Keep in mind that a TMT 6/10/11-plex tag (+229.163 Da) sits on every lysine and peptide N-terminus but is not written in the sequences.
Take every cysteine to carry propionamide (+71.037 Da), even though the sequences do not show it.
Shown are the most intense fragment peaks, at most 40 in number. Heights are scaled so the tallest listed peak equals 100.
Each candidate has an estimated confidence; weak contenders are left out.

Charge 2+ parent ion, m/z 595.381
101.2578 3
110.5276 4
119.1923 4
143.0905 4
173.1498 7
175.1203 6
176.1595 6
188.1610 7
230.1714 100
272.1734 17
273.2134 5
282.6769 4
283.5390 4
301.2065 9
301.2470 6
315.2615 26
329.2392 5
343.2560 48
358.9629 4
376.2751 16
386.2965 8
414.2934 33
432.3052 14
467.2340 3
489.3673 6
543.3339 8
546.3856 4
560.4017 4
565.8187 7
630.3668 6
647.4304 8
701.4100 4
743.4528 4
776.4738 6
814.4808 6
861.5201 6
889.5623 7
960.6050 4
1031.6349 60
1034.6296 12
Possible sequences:
1. ALESALK [99%]
PTMs: only the fixed ones
Molecular formula: C48[13C]8H98N10[15N]2O15
Intensity explained: 46%
Backbone bonds with an ion: 6 of 6
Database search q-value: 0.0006
Measured neutral mass: 1188.747 Da
Residues the ladder does not order: none
Annotated peaks:
101.2578 3 unassigned
110.5276 4 unassigned
119.1923 4 unassigned
143.0905 4 unassigned
173.1498 7 unassigned
175.1203 6 unassigned
176.1595 6 unassigned
188.1610 7 unassigned
230.1714 100 whole tag
272.1734 17 unassigned
273.2134 5 a_1
282.6769 4 unassigned
283.5390 4 unassigned
301.2065 9 b_1
301.2470 6 unassigned
315.2615 26 unassigned
329.2392 5 unassigned
343.2560 48 unassigned
358.9629 4 unassigned
376.2751 16 y_1
386.2965 8 a_2
414.2934 33 b_2
432.3052 14 unassigned
467.2340 3 unassigned
489.3673 6 y_2
543.3339 8 b_3
546.3856 4 unassigned
560.4017 4 y_3
565.8187 7 unassigned
630.3668 6 b_4
647.4304 8 y_4
701.4100 4 b_5
743.4528 4 unassigned
776.4738 6 y_5
814.4808 6 b_6
861.5201 6 unassigned
889.5623 7 y_6
960.6050 4 unassigned
1031.6349 60 unassigned
1034.6296 12 unassigned

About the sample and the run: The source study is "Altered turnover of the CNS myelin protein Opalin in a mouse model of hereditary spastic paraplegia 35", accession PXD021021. Origin (species): Mus musculus. The sample: material: brain myelin; mixed conditions: wild type and FA2H knockout at 6, 13 and 17 months. Enzyme used for proteolysis: trypsin. Instrument used: LTQ Orbitrap Velos. Fragment peaks have been charge-reduced to 1+ wherever their charge could be determined.